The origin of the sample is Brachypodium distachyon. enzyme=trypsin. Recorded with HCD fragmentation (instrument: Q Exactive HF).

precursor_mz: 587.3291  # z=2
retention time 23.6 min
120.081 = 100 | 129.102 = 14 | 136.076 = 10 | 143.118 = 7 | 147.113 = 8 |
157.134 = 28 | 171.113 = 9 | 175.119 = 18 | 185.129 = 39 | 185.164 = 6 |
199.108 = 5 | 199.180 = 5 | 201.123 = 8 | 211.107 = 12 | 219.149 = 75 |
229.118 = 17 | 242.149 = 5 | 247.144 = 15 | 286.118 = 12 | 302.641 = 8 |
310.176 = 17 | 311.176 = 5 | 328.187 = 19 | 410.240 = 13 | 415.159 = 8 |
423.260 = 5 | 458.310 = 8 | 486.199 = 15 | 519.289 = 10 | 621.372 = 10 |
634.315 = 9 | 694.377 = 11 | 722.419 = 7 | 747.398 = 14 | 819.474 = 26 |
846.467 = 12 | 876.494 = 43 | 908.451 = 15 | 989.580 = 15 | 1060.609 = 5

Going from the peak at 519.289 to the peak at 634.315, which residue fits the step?
The two peaks differ by 115.026; this matches aspartate (D), residue mass 115.027.

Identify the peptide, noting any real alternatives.
(+42.01)-SVVVLDGSTVR
How sure: firm

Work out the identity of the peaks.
{"b3": 328.187, "y1": 175.119, "b3-H2O": 310.176, "b2": 229.118, "y7": 747.398, "b2-H2O": 211.107, "y8": 846.467, "b7-H2O": 694.377, "y5": 519.289, "y6": 634.315, "a2": 201.123}
Probably co-isolated: LALGPTYLVAR, 2+, precursor 587.36. Ions: b2 185.129, y4 458.310, y5 621.372, y6 722.419, y7 819.474, y8 876.494, y9 989.580, y10 1060.609